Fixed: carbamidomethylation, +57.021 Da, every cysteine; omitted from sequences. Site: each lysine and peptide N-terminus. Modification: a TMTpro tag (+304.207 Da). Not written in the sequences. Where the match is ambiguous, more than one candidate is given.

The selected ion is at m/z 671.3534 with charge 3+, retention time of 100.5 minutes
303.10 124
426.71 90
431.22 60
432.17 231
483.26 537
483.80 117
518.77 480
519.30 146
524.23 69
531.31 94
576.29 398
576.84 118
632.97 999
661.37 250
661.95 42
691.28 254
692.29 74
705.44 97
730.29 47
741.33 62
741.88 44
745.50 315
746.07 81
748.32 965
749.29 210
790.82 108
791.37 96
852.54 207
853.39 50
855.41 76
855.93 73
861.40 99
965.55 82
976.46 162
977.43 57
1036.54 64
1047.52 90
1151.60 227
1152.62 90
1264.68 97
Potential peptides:
1) TALDFLADIGCVEQR 0.99
Calculated monoisotopic mass: 2011.0369 Da
Precursor mass error: +0.7 ppm
Intensity explained: 86%
Backbone bonds with an ion: 10 of 14
Organism: Streptomyces formicae
Neutral mass: 2011.038 Da
Residues the ladder does not order: T1-D4, Q14-R15
Annotation: 303.10 (y2), 426.71 (b5^2), 431.22 (y7^2), 432.17 (y3), 483.26 (b6^2), 518.77 (b7^2), 524.23 (y9^2), 531.31 (y4), 576.29 (b8^2), 632.97 (b9^2), 661.37 (b10^2), 691.28 (y5), 692.29 (y5 isotope), 705.44 (b4), 730.29 (y6-H2O), 741.33 (b11^2), 748.32 (y6), 749.29 (y6 isotope), 790.82 (b12^2), 852.54 (b5), 853.39 (b5 isotope), 855.41 (b13^2), 861.40 (y7), 965.55 (b6), 976.46 (y8), 977.43 (y8 isotope), 1036.54 (b7), 1047.52 (y9), 1151.60 (b8), 1152.62 (b8 isotope), 1264.68 (b9)

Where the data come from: The origin of the sample is Streptomyces formicae. The sample: material: whole-cell biomass; medium: SFM agar; time: 5 days growth. The proteins had been digested by trypsin. Fragmentation by CID; spectra measured on Orbitrap Eclipse. MS2 resolution: low (0.5 m/z tolerance).